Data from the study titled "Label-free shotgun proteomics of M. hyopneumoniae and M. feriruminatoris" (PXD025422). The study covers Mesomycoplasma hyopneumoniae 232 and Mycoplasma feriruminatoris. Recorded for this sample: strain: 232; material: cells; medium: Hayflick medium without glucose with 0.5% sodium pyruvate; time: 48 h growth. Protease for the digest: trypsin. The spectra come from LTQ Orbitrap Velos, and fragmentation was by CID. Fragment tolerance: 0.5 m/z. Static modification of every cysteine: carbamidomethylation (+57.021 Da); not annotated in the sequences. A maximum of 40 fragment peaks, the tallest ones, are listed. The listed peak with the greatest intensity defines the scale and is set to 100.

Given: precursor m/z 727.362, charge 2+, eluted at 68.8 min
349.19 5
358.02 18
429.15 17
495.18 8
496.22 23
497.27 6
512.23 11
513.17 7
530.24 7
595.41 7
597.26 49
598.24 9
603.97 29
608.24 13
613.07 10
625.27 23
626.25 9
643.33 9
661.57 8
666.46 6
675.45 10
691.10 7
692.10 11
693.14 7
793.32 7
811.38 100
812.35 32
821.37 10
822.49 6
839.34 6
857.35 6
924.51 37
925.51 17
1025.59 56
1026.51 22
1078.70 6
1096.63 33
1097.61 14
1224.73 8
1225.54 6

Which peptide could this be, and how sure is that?
NDQATITLTFDSK
Certainty: 0.99

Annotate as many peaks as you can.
{"y3+": 349.19, "b3+": 358.02, "b4+": 429.15, "y4+": 496.22, "y4+ M+1": 497.27, "b5-H2O+": 512.23, "b5+": 530.24, "y5+": 597.26, "y5+ M+1": 598.24, "y11-H2O++": 603.97, "y11++": 613.07, "b6-H2O+": 625.27, "b6+": 643.33, "y7-H2O+": 793.32, "y7+": 811.38, "y7+ M+1": 812.35, "b8-H2O+": 839.34, "b8+": 857.35, "y8+": 924.51, "y8+ M+1": 925.51, "y9+": 1025.59, "y9+ M+1": 1026.51, "y10-H2O+": 1078.70, "y10+": 1096.63, "y10+ M+1": 1097.61, "y11+": 1224.73, "y11+ M+1": 1225.54}

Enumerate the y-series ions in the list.
y3, y4, y5, y7, y8, y9, y10 and y11.

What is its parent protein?
DUF1410 domain-containing protein (mhp446, Q600K9, Mesomycoplasma hyopneumoniae), residues 1817 to 1829.